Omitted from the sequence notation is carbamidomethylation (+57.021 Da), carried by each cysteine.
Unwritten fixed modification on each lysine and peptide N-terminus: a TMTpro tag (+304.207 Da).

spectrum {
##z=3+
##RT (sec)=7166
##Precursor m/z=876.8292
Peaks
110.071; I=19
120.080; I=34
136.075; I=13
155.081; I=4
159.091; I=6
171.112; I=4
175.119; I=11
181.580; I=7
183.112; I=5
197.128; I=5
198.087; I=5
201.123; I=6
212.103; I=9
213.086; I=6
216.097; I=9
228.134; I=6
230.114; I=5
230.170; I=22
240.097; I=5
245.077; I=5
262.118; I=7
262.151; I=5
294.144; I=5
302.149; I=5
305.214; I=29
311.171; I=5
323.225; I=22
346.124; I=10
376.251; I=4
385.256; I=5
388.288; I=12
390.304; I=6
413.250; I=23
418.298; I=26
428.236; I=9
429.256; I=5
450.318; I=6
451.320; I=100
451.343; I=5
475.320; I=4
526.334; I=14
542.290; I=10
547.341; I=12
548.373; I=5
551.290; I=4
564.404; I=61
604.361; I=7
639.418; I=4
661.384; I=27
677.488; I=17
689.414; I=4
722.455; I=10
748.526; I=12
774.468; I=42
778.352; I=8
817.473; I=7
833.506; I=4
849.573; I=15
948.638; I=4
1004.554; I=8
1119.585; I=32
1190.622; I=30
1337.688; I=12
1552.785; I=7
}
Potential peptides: {"IENLTEDAFNTQVTALIK": 0.99}
Chemical formula: C105[13C]14H196N24[15N]4O37
Calculated monoisotopic mass: 2627.4667 Da
Precursor error: -0.4 ppm
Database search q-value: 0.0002
From protein: Nardilysin (Nrdc, Q8BHG1)
Location: 1017-1034
Observed mass: 2627.466 Da
Explained peaks: 120.080 imm F | 183.112 internal VT-18 | 198.087 internal NT-18 | 201.123 internal VT | 212.103 internal TQ-18 | 216.097 internal NT | 228.134 internal NL | 230.114 internal TQ | 245.077 internal ED | 262.118 internal FN | 305.214 whole tag | 346.124 internal TED | 390.304 a1 | 418.298 b1 | 451.320 y1 | 547.341 b2 | 564.404 y2 | 661.384 b3 | 677.488 y3 | 748.526 y4 | 774.468 b4 | 849.573 y5 | 948.638 y6 | 1004.554 b6 | 1119.585 b7 | 1190.622 b8 | 1337.688 b9 | 1552.785 b11

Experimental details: The material is from Mus musculus. Sample conditions: material: chondrocytes; extract: total protein (unenriched); fraction: 07. Digested with trypsin. The data come from Orbitrap Fusion Lumos.